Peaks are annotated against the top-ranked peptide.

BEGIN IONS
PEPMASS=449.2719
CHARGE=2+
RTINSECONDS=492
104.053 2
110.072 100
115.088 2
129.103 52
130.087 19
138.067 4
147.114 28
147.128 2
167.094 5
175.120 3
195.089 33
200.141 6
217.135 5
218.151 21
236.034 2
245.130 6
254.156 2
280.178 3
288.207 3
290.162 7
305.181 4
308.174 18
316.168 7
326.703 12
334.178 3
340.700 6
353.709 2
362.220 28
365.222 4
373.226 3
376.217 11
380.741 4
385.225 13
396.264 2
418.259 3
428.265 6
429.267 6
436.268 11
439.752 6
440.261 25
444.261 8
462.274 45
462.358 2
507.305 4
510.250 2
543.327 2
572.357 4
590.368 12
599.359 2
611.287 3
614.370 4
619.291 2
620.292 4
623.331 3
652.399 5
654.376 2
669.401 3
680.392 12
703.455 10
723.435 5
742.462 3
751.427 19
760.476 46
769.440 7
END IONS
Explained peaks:
110.072  imm(H)
129.103  y1-18
130.087  y1-17
147.114  y1
167.094  a2
195.089  b2
200.141  y2-18
217.135  internal-PF-28
218.151  y2
245.130  internal-PF
280.178  a3
290.162  b3-18
308.174  b3
316.168  internal-PFA
340.700  b6^2
365.222  y3
373.226  internal-KPF
376.217  b7^2
380.741  y7^2
396.264  internal-GIKP
418.259  b4-18
436.268  b4
444.261  y4-18
462.274  y4
590.368  y5
652.399  a6
680.392  b6
703.455  y6
723.435  a7
751.427  b7
760.476  y7
Ranked matches:
- HGIKPFAK	0.99
Elemental formula: C43H68N12O9
Theoretical neutral mass: 896.5232 Da
Explained intensity: 75%
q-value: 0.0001
Protein match: Glycolate oxidase iron-sulfur subunit (DEACI_0107, A0A8S0WKM8)
Residues: 96-103
Precursor neutral mass: 896.529 Da
Stretches of unproven order: none

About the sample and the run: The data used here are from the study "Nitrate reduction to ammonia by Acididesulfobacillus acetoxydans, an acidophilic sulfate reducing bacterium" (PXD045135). In terms of species, the sample is from Acididesulfobacillus acetoxydans. Sample details: strain: DSM 29876; material: cells; medium: anoxic basal medium with glycerol and yeast extract; time: mid-exponential phase; treatment: sulfate as electron acceptor (20 mM sulfate). The protease here was trypsin. MS instrument: Orbitrap Exploris 480 | fragmentation: HCD.